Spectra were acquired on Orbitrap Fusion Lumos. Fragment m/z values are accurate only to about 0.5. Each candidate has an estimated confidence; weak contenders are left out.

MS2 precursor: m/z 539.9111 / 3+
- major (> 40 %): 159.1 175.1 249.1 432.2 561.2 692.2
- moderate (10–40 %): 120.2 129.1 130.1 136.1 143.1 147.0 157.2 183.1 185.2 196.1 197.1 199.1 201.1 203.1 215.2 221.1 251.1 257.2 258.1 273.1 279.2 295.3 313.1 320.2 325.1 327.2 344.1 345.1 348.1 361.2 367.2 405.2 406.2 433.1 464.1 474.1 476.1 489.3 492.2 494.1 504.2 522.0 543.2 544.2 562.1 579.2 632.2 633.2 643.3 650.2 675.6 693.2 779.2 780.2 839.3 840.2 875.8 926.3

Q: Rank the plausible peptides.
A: (-17.03)-QHVGSSAEFMEAWR
Estimated probability: 0.99

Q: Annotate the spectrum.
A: 159.1 [W immonium], 175.1 [y1], 203.1 [b4^2+], 221.1 [a2], 249.1 [b2], 320.2 [a3], 344.1 [y2-17], 348.1 [b3], 361.2 [y2], 405.2 [b4], 432.2 [y3], 433.1 [y3 iso1], 464.1 [a5 or b9^2+], 474.1 [b5-18], 492.2 [b5], 543.2 [y4-18], 561.2 [y4], 562.1 [y4 iso1], 579.2 [b6], 632.2 [b7-18], 650.2 [b7], 692.2 [y5], 693.2 [y5 iso1], 779.2 [b8], 780.2 [b8 iso1], 839.3 [y6], 840.2 [y6 iso1], 926.3 [b9]

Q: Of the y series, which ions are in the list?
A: y1, y2, y3, y4, y5 and y6.